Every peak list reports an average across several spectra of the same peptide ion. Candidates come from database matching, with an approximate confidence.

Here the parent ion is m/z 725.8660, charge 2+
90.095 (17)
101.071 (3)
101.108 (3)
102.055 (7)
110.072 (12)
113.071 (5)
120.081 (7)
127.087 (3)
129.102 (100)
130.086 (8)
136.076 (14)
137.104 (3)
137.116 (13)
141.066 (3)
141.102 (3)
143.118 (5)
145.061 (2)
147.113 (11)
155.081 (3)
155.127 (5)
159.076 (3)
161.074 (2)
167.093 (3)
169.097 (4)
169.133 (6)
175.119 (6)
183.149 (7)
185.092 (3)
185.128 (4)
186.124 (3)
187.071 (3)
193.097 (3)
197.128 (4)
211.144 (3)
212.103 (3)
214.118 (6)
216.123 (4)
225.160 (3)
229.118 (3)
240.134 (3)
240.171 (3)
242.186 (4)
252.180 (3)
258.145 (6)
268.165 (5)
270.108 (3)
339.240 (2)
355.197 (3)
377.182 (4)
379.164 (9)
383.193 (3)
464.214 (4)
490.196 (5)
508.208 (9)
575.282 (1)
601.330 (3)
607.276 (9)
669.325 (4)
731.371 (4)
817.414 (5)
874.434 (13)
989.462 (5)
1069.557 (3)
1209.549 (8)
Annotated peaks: 147.11: y1 +K, 379.16: y3 +CE, 508.21: y4 +E, 607.28: y5 +V, 817.41: y7 +PI, 874.43: y8 +G, 989.46: y9 +D, 1209.55: y11 +GY, 669.33: y12++ +K, 242.19: b2 +IK, 731.37: b7, 129.10: y1-H2O, 130.09: y1-NH3, 258.15: y2-H2O, 490.20: y4-H2O, 225.16: b2-NH3, 268.17: internal GPI, 270.11: internal DGP, 383.19: internal DGPI, 464.21: internal KGYD, 101.11: immonium K, 102.06: immonium E, 136.08: immonium Y
Possible identities:
1) IKGYDGPIVECEK (0.99)
Modified residues: none; Elemental formula: C64H103N15O21S; Calculated monoisotopic mass: 1449.7174 Da; Share of listed intensity explained: 58%; Protein: DNA topoisomerase 1 (topA, P06612); Protein positions: 701-713

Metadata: The sample material stems from Escherichia coli. Fragmentation mode: HCD.